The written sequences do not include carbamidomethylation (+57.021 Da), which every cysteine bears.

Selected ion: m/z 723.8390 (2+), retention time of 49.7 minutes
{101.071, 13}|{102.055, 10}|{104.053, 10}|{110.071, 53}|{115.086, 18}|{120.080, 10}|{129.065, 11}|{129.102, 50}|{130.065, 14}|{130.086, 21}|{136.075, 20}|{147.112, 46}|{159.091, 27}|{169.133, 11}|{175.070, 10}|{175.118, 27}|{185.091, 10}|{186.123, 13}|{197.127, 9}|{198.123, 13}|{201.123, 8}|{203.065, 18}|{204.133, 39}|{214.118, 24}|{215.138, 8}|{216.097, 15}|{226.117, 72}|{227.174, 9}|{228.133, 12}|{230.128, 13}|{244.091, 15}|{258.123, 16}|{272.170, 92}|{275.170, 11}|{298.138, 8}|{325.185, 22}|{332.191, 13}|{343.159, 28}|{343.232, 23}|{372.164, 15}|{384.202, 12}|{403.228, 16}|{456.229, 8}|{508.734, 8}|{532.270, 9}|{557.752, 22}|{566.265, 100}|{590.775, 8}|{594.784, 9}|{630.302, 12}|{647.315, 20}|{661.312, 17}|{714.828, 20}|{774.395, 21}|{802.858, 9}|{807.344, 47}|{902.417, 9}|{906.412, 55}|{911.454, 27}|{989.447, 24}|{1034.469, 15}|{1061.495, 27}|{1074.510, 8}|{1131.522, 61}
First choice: SDIPQVCGSCPVK
Estimated confidence: very strong, 99%
Modifications: only the fixed ones
Formula: C59H99N17O21S2
Backbone bonds with an ion: 8 of 12
Measured neutral mass: 1445.663 Da
Stretches of unproven order: S1-D2, G8-C10, P11-V12
Peak annotations:
mz,ion
566.265,y10(2+)
1131.522,y10
906.412,y8
129.102,y1-18
807.344,y7
147.112,y1
343.232,y3
325.185,int PQV
557.752,y10-17(2+)
130.086,y1-17
714.828,p-18(2+)
647.315,y6
203.065,b2
1034.469,y9
101.071,immonium Q
175.070,a2
298.138,b3-18
508.734,y9-18(2+)

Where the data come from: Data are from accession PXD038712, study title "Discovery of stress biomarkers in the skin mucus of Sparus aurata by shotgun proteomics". This one is from Sparus aurata. Conditions of this sample: material: skin mucus; treatment: hypoxia. Enzyme: trypsin. Spectra from Q Exactive.